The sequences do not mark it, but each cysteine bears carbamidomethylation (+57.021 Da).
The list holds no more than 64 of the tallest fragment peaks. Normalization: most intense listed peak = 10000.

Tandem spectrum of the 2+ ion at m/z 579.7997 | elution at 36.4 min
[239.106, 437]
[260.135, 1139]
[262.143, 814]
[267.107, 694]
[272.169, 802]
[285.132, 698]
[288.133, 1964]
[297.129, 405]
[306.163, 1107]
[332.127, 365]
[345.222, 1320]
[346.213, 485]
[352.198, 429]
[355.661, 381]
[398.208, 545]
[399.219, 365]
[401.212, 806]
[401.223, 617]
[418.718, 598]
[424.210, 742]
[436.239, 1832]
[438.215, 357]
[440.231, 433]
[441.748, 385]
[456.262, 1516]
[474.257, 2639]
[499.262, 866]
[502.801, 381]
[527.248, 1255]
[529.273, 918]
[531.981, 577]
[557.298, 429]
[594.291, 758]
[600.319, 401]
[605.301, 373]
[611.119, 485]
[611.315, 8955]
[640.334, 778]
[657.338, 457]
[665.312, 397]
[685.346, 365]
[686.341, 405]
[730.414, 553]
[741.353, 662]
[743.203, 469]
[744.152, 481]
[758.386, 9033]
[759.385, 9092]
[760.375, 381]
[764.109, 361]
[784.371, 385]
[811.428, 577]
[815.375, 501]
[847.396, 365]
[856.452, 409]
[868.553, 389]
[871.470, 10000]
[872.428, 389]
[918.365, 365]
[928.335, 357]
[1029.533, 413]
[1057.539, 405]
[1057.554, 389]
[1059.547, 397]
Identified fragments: 260.135: a2, 267.107: int(HE), 285.132: int(FH), 288.133: b2, 306.163: y5++, 345.222: y3, 401.223: b3, 436.239: y7++, 474.257: y4, 529.273: y8++, 594.291: y5-NH3, 611.315: y5, 685.346: b5, 741.353: y6-NH3, 758.386: y6, 871.470: y7, 1057.554: y8
ID: TWLFHEIGR (secure)
Modifications: none
Error: -11.5 ppm
Cleavages seen: 6 of 8
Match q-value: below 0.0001

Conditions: Recorded for this sample: organism: Macaca fascicularis; material: sperm. Proteolysis was carried out with trypsin. Acquired on timsTOF Pro.